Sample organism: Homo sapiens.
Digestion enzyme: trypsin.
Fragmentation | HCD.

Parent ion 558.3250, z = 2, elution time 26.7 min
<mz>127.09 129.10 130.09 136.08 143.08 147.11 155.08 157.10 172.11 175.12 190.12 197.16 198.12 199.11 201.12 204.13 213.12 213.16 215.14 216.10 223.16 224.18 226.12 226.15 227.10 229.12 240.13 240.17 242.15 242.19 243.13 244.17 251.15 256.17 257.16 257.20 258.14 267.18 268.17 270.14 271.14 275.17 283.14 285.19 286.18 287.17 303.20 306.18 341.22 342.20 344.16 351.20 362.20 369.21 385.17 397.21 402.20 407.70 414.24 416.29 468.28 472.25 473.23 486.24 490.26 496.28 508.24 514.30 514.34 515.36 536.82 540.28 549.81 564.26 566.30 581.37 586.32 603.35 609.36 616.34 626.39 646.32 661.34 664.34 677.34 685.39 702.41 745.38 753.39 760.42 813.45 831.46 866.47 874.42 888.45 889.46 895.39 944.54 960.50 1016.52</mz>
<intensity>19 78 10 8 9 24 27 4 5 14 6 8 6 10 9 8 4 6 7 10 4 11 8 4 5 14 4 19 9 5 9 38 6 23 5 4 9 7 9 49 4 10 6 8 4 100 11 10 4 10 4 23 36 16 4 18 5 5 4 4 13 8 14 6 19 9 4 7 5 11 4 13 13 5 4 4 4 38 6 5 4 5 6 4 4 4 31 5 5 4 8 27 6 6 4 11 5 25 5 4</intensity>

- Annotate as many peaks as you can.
  147.11 (y1 +K) | 275.17 (y2 +Q) | 362.20 (y3 +S) | 490.26 (y4 +Q) | 603.35 (y5 +L) | 702.41 (y6 +V) | 831.46 (y7 +E) | 944.54 (y8 +L) | 172.11 (b1 +(+43.01)-K) | 285.19 (b2 +L) | 414.24 (b3 +E) | 626.39 (b5 +VL) | 129.10 (y1-H2O) | 130.09 (y1-NH3) | 257.16 (y2-H2O) | 258.14 (y2-NH3) | 472.25 (y4-H2O) | 473.23 (y4-NH3) | 586.32 (y5-NH3) | 685.39 (y6-NH3) | 813.45 (y7-H2O) | 267.18 (b2-H2O) | 268.17 (b2-NH3) | 397.21 (b3-NH3) | 496.28 (b4-NH3) | 609.36 (b5-NH3) | 369.21 (b6-NH3++) | 257.20 (a2) | 549.81 (p-NH3++) | 341.22 (int VLQ) | 342.20 (int LEV) | 344.16 (int QSQ)

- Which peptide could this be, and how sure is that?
  (+43.01)-KLEVLQSQK
Reliability: 99%